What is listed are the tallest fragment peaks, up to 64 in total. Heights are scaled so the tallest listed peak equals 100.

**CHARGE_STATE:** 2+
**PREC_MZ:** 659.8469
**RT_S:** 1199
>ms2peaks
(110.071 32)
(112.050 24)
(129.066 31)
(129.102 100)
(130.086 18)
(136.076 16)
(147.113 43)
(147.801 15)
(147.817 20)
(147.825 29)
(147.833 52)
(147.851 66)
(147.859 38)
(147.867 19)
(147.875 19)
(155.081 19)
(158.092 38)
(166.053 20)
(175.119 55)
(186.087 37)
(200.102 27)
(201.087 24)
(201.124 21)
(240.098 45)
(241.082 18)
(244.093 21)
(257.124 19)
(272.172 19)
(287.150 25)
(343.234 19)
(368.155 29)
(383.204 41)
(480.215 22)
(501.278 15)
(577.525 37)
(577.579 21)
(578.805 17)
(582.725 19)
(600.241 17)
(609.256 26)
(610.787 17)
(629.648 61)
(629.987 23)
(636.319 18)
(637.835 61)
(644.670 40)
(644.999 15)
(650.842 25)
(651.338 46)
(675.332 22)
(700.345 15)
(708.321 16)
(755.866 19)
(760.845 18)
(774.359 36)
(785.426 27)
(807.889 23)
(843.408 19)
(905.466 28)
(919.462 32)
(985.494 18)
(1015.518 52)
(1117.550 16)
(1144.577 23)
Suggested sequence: FRTEAAAATPQR
Confidence: fairly confident
Modifications: none | Molecular formula: C56H91N19O18 | Error: +0.2 ppm | Explained intensity: 21% | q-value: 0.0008 | Source protein: BAG family molecular chaperone regulator 3 (Bag3, Q9JLV1) | Protein positions: 124-135 | Measured neutral mass: 1317.679 Da | Residues whose order the peaks leave open: F1-R2, T3-E4, P10-Q11
Annotation:
175.119: y1
501.278: y4
785.426: y8
1015.518: y10
919.462: b9
1144.577: b11
158.092: y1-NH3
383.204: y3-NH3
287.150: b2-NH3
650.842: parent-H2O++
651.338: parent-NH3++

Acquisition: The analysed material came from Mus musculus. Sample conditions: strain: Min6; material: pancreatic beta cell line cells; treatment: anti-Flag pull-down; extract: Flag immunoprecipitation eluate. Protease: trypsin. Acquisition details: instrument Orbitrap Fusion Lumos, fragmentation HCD.